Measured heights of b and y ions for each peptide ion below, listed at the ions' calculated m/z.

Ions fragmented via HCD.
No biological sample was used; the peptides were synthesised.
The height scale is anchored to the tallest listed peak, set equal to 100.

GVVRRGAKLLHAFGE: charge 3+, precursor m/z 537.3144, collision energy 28
148.060   22 "y1"
157.097   1 "b2"
205.082   24 "y2"
284.688   2 "b5^2+"
313.198   1 "b6^2+"
352.150   28 "y3"
412.764   2 "b8^2+"
423.187   9 "y4"
493.277   1 "y9^2+"
525.848   16 "b10^2+"
560.246   5 "y5"
594.378   77 "b11^2+"
629.896   100 "b12^2+"
703.431   17 "b13^2+"
731.941   10 "b14^2+"

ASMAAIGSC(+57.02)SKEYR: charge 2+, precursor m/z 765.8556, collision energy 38
159.076   11 "b2"
175.119   61 "y1"
290.117   25 "b3"
338.182   30 "y2"
361.154   23 "b4"
432.191   8 "b5"
493.722   7 "y8^2+"
682.352   11 "y5"
842.383   13 "y6"
929.415   21 "y7"
986.436   100 "y8"
1099.520   47 "y9"
1170.557   38 "y10"
1241.594   22 "y11"

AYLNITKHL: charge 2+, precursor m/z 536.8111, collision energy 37
132.102   6 "y1"
235.108   67 "b2"
269.161   100 "y2"
348.192   8 "b3"
363.219   6 "y6^2+"
397.256   18 "y3"
419.761   7 "y7^2+"
498.303   27 "y4"
611.388   16 "y5"
725.430   35 "y6"
838.515   19 "y7"

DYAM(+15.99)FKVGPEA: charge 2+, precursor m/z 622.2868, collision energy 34
279.098   100 "b2"
316.150   39 "y3"
350.135   60 "b3"
373.172   28 "y4"
447.723   9 "y8^2+"
472.240   23 "y5"
483.242   5 "y9^2+"
497.170   16 "b4"
564.773   1 "y10^2+"
600.335   46 "y6"
644.238   3 "b5"
747.404   77 "y7"
772.333   1 "b6"
871.402   5 "b7"
894.439   30 "y8"
928.423   6 "b8"
965.476   27 "y9"

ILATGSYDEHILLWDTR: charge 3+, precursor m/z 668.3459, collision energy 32
175.119   13 "y1"
227.175   72 "b2"
276.167   100 "y2"
298.213   10 "b3"
391.194   16 "y3"
527.296   7 "y8^2+"
577.273   31 "y4"
649.330   5 "y10^2+"
690.357   29 "y5"
730.862   6 "y11^2+"
774.378   10 "y12^2+"
802.889   28 "y13^2+"
803.441   58 "y6"
853.413   34 "y14^2+"
888.931   81 "y15^2+"
916.525   22 "y7"
945.473   14 "y16^2+"
1053.584   15 "y8"
1087.505   12 "b10"
1182.627   10 "y9"
1200.589   8 "b11"
1297.654   11 "y10"

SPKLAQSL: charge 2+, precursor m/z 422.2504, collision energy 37
132.102   100 "y1"
185.092   23 "b2"
219.134   59 "y2"
249.158   3 "b5^2+"
313.187   45 "b3"
426.271   46 "b4"
497.308   36 "b5"
625.367   18 "b6"
712.399   5 "b7"